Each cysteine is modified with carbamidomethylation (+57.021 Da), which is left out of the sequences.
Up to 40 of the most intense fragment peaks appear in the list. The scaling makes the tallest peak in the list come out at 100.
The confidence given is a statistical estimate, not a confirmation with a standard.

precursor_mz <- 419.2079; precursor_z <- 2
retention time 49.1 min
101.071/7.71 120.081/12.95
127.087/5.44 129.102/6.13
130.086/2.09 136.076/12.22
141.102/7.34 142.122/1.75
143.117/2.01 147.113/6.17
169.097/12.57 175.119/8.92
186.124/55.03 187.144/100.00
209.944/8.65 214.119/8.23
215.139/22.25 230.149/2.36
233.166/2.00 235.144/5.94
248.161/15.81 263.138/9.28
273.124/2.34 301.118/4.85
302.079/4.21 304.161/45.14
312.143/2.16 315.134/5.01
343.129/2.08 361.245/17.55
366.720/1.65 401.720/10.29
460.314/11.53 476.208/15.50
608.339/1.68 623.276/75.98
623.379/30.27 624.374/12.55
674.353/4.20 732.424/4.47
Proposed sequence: TLFGDER (prob. 90%)
Formula: C36H56N10O13
Bond coverage: 4 of 6
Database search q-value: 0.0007
Taxon: Liquorilactobacillus hordei
Order not shown by the fragments: T1-L2, G4-D5
Ions assigned:
mz,ion
120.081,imm F
175.119,y1
187.144,a2
215.139,b2
304.161,y2
312.143,y5++
476.208,y4
623.276,y5

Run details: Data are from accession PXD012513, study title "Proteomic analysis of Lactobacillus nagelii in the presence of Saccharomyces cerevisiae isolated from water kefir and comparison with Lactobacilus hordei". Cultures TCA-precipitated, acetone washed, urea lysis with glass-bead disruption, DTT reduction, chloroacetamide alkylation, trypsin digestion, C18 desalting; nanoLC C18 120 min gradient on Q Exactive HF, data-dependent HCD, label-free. Conditions of this sample: organism: Liquorilactobacillus hordei; strain: TMW 1.1822; material: whole culture cells; treatment: none (single culture); time: 10 hour; medium: water kefir medium. Digestion of the proteins employed trypsin. Fragmentation was carried out by HCD, with Q Exactive HF as the instrument.